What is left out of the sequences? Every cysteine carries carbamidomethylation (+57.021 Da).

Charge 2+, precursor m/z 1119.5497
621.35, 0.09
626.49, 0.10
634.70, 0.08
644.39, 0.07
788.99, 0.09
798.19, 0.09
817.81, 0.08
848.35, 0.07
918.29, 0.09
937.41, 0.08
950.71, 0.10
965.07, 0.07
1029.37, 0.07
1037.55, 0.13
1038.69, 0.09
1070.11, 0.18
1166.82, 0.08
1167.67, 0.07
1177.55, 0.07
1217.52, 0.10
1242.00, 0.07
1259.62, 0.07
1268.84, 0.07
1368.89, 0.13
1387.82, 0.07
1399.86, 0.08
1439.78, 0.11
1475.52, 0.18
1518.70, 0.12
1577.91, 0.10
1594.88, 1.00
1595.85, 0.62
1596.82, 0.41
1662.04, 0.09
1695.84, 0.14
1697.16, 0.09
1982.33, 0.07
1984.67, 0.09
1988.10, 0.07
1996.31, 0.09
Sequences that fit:
#1 WVGSLTPETTESDLTELFGR | 0.90
Mods: none
Monoisotopic mass: 2237.0852 Da
Intensity explained: 56%
Bond coverage: 8 of 19
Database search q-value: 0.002
Neutral mass: 2237.085 Da
Cleavage: one end was not made by the enzyme
Stretches of unproven order: W1-L5, P7-E8, D13-T15, E16-R20
Marked peaks: y5+ = 621.35, y8+ = 950.71, y9+ = 1037.55, y10+ = 1166.82, y11++ = 634.70, y12+ = 1368.89, y14+ = 1594.88, y14++ = 798.19, y15+ = 1695.84, y15++ = 848.35, b6+ = 644.39, y14-NH3+ = 1577.91, y14-H2O++ = 788.99, b6-H2O+ = 626.49, y9+ isotope = 1038.69, y10+ isotope = 1167.67, y14+ isotope = 1595.85

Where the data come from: organism=Arabidopsis thaliana. Peptides were generated by digestion with trypsin. Acquisition instrument: LTQ Orbitrap Velos. MS2 resolution: low (0.5 m/z tolerance).